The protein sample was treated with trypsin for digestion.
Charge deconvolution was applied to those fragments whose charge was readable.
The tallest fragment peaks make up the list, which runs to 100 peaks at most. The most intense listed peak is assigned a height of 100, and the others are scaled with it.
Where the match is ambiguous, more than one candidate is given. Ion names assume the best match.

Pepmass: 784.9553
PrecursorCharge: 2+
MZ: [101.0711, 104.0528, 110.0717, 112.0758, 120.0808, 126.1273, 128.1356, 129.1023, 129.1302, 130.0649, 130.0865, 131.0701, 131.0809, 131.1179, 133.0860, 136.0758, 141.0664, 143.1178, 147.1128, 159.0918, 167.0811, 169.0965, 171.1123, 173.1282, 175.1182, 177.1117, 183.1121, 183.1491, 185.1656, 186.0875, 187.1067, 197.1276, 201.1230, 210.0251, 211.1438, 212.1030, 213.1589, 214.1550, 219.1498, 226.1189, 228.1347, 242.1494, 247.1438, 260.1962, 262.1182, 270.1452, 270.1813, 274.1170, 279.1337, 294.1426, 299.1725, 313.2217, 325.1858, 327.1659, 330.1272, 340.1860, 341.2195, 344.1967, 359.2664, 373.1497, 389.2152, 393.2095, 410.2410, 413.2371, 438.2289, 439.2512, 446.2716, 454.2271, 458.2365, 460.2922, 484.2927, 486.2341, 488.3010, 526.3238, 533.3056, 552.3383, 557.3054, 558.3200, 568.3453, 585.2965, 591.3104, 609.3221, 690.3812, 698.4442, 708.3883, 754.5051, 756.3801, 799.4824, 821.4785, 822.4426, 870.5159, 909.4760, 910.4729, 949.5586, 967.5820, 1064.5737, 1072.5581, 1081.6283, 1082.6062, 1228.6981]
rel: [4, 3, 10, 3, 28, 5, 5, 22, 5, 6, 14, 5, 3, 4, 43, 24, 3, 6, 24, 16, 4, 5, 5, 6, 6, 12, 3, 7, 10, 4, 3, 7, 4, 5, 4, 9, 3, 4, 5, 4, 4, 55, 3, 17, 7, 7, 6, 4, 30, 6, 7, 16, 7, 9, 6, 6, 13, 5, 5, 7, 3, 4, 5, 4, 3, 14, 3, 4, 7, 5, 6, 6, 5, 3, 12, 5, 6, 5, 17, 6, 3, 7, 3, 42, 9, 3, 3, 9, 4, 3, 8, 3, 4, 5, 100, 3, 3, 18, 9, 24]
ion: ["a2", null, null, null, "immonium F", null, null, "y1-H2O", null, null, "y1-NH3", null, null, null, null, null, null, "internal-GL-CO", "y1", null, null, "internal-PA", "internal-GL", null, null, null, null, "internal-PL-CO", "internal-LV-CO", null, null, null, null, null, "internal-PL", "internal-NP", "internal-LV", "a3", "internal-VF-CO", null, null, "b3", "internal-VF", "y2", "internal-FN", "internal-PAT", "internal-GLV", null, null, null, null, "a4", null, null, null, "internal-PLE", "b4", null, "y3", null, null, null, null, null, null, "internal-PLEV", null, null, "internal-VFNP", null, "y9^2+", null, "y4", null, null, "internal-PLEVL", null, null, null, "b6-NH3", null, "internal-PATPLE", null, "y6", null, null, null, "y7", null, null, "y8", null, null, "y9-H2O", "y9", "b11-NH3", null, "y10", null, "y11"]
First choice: AGLVFNPATPLEVLK [99%]
Mods: none
Chemical formula: C74H121N17O20
Calculated mass: 1567.8974 Da
Mass error: -0.8 ppm
Bonds covered: 11 of 14
Observed mass: 1567.896 Da